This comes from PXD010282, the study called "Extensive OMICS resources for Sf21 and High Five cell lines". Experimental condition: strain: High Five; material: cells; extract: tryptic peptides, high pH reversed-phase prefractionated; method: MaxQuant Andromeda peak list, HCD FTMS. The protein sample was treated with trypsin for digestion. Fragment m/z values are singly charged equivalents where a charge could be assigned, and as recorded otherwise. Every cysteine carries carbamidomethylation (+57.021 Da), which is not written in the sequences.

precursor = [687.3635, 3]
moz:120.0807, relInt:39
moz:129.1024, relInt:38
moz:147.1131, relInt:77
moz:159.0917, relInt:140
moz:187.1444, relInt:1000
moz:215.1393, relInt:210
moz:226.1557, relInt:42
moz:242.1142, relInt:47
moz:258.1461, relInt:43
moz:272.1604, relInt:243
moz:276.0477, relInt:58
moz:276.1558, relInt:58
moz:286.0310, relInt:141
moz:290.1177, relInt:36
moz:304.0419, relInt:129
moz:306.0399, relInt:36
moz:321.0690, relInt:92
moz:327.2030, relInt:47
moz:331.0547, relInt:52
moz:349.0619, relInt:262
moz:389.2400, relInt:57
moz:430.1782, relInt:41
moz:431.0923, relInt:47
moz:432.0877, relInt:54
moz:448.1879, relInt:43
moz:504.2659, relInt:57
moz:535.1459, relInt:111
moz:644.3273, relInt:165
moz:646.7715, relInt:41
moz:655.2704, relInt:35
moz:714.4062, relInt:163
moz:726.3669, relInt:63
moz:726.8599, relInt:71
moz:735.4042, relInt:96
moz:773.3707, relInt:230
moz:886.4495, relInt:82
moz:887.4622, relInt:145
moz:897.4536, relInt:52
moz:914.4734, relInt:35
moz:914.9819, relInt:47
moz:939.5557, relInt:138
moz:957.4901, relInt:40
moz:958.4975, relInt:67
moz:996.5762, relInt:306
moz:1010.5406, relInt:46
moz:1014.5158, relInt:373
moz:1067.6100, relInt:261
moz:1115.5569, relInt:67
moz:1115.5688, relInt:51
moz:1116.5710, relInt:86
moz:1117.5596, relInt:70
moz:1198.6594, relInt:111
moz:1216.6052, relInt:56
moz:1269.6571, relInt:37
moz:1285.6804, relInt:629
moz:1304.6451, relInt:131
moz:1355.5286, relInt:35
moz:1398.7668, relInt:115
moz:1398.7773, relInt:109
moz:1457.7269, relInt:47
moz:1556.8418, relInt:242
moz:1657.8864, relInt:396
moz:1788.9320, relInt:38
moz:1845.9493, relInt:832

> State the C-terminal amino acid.
Lysine, K.

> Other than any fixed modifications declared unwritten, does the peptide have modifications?
Nope.

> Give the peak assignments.
a(2) = 187.14, y(18) = 1845.95, y(12) = 1285.68, y(16) = 1657.89, y(9) = 996.58, y(10) = 1067.61, b(3) = 272.16, b(2) = 215.14, y(6) = 714.41, y(8) = 939.56, y(13) = 1398.77, y(11) = 1198.66, y(14)^2+ = 735.40, y(17)-NH3^2+ = 886.45, y(1) = 147.11, y(2) = 276.16, y(4) = 504.27, y(3) = 389.24, y(18)-H2O^2+ 13C = 914.98, y(2)-H2O = 258.15, PK internal = 226.16, b(19)^2+ = 957.49, y(1)-H2O = 129.10, y(17) = 1788.93, GMT internal = 290.12, y(18)-H2O^2+ = 914.47

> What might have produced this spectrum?
TLGMTSAISMAGPKPIDIEK (confidence 99%)